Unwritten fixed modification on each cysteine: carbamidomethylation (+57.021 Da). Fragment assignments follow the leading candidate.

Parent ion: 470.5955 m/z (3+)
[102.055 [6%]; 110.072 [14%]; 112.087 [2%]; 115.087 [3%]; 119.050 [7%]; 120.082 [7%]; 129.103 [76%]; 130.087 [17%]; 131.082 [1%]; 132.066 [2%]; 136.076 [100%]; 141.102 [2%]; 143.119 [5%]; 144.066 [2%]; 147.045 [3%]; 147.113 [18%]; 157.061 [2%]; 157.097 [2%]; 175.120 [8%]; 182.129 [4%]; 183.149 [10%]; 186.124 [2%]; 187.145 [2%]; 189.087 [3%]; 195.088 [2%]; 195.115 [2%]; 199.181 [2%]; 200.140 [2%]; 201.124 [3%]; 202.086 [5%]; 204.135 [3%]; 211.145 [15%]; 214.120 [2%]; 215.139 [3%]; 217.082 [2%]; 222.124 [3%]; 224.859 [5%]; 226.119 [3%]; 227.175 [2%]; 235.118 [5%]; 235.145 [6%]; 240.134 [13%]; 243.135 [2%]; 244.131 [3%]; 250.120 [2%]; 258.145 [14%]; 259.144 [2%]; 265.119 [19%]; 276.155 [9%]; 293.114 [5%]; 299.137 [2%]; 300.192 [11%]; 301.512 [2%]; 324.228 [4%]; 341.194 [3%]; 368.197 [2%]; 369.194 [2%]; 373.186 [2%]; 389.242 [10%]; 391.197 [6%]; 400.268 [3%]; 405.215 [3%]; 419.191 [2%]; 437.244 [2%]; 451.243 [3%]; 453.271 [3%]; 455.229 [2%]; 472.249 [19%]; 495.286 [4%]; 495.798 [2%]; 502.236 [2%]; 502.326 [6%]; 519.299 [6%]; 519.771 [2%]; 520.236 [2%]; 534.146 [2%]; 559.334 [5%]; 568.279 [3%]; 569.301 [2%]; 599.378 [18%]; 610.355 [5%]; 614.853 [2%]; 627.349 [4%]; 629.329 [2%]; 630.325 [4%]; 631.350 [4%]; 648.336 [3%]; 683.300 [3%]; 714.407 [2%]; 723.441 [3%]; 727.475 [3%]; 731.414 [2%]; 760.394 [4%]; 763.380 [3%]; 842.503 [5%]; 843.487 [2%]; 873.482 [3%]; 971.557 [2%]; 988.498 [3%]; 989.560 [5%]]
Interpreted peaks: y1 +K 147.113; y2 +E 276.155; y3 +I 389.242; y4 +L 502.326; y5 +P 599.378; y5²⁺ 300.192; y6 +K 727.475; y7 +D 842.503; y8 +F 989.560; y8²⁺ 495.286; y9²⁺ +K 559.334; b2 +YE 293.114; b4 +KF 568.279; b5 +D 683.300; y1-H2O 129.103; y1-NH3 130.087; y2-H2O 258.145; y8-H2O 971.557; y10-H2O²⁺ 614.853; a2 265.119; internal PL-CO 183.149; internal LI-CO 199.181; internal PL 211.145; internal IE-CO 215.139; internal LI 227.175; internal IE 243.135; internal DK 244.131; internal PLI 324.228; internal KFD 391.197; internal EKF 405.215; internal PLIE 453.271; immonium E 102.055; immonium F 120.082; immonium Y 136.076
Proposed sequence: YEKFDKPLIEK
Confidence: high, 99%
Mods: none | Precursor error: +3.2 ppm | Intensity explained: 64% | Bonds covered: 9 of 10 | Protein's organism: Streptomyces peucetius | Measured neutral mass: 1408.765 Da | Residues whose order the peaks leave open: Y1-E2

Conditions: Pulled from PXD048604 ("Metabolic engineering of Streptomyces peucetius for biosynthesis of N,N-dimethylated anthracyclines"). This sample is of Streptomyces peucetius subsp. caesius origin. The protease used was trypsin. Instrument used: Q Exactive HF. Fragmentation used: HCD.